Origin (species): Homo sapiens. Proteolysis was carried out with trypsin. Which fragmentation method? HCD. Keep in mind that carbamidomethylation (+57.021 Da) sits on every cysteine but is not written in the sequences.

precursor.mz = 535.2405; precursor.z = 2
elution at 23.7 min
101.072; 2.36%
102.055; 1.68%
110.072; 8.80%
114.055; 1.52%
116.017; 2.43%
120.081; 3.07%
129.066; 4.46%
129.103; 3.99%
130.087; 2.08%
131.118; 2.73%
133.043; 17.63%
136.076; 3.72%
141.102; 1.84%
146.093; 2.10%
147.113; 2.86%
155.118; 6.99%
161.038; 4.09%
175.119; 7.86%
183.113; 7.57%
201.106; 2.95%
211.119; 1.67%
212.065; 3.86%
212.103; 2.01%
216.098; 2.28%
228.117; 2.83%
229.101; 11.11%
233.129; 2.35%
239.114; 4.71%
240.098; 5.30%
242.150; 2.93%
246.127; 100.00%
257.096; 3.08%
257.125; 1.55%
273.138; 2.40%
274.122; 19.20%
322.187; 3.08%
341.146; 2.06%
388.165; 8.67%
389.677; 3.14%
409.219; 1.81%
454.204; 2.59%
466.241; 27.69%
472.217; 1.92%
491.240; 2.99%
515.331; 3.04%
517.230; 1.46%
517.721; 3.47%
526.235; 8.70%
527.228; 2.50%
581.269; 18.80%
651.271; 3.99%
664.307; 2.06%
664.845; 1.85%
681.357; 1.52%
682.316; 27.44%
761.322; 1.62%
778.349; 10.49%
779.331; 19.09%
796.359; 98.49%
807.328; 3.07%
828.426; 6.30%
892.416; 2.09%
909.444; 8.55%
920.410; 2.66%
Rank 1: CLNTDGSFR (50%) or CINTDGSFR (50%)
I/L variants: identical fragment masses.
Explained peaks under the best match:
immonium F	120.08
a(1)	133.04
y(1)	175.12
NT internal	216.10
a(2)	246.13
b(2)	274.12
y(2)	322.19
b(3)	388.17
y(7)-H2O 2+	389.68
y(3)	409.22
y(4)	466.24
p-H2O 2+	526.24
y(5)	581.27
y(6)-H2O	664.31
y(6)	682.32
y(7)-H2O	778.35
y(7)-NH3	779.33
y(7)	796.36
y(8)-NH3	892.42
y(8)	909.44